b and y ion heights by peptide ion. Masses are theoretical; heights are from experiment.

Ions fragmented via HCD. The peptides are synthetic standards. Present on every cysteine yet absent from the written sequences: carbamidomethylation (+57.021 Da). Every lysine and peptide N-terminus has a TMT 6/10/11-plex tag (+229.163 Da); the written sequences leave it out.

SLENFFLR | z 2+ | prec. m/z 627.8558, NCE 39
	175.119(100) (y1+)
	288.203(9) (y2+)
	317.202(25) (b1+)
	430.286(14) (b2+)
	435.271(5) (y3+)
	559.329(20) (b3+)
	582.340(5) (y4+)
	673.372(41) (b4+)
	696.383(14) (y5+)
	820.440(32) (b5+)
	825.425(5) (y6+)
	938.509(7) (y7+)
	967.509(16) (b6+)
	1080.593(7) (b7+)

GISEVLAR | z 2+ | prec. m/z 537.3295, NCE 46
	175.119(92) (y1+)
	246.156(9) (y2+)
	287.192(19) (b1+)
	359.240(5) (y3+)
	400.276(15) (b2+)
	458.309(22) (y4+)
	487.308(20) (b3+)
	587.351(4) (y5+)
	616.350(100) (b4+)
	674.383(6) (y6+)
	715.419(29) (b5+)
	787.467(3) (y7+)
	828.503(5) (b6+)

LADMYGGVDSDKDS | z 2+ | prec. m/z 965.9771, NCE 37
	343.254(39) (b1+)
	414.291(21) (b2+)
	529.318(100) (b3+)
	578.335(52) (y3+)
	660.359(29) (b4+)
	693.362(9) (y4+)
	780.394(34) (y5+)
	823.422(17) (b5+)
	855.942(4) (b12++)
	880.444(9) (b6+)
	895.421(13) (y6+)
	913.456(20) (b13++)
	937.465(12) (b7+)
	994.489(3) (y7+)
	1036.533(7) (b8+)
	1051.510(7) (y8+)
	1108.532(16) (y9+)
	1151.560(16) (b9+)
	1238.592(1) (b10+)
	1271.595(7) (y10+)
	1353.619(9) (b11+)
	1402.636(8) (y11+)
	1517.663(3) (y12+)
	1588.700(3) (y13+)

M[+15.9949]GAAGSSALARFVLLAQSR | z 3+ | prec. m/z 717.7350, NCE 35
	175.119(47) (y1+)
	262.151(9) (y2+)
	344.211(1) (y6++)
	377.206(10) (b1+)
	390.210(7) (y3+)
	434.227(2) (b2+)
	461.247(21) (y4+)
	505.264(5) (b3+)
	545.330(4) (y9++)
	574.331(23) (y5+)
	576.301(4) (b4+)
	580.849(5) (y10++)
	609.827(8) (b11++)
	633.323(4) (b5+)
	672.909(12) (y12++)
	683.361(4) (b12++)
	687.415(89) (y6+)
	716.425(14) (y13++)
	732.895(9) (b13++)
	759.941(6) (y14++)
	786.483(26) (y7+)
	788.452(16) (y15++)
	789.437(19) (b14++)
	807.387(4) (b7+)
	823.970(23) (y16++)
	845.979(13) (b15++)
	859.489(26) (y17++)
	878.424(17) (b8+)
	881.498(12) (b16++)
	888.000(100) (y18++)
	933.552(40) (y8+)
	945.527(8) (b17++)
	989.043(5) (b18++)
	991.508(4) (b9+)
	1062.545(2) (b10+)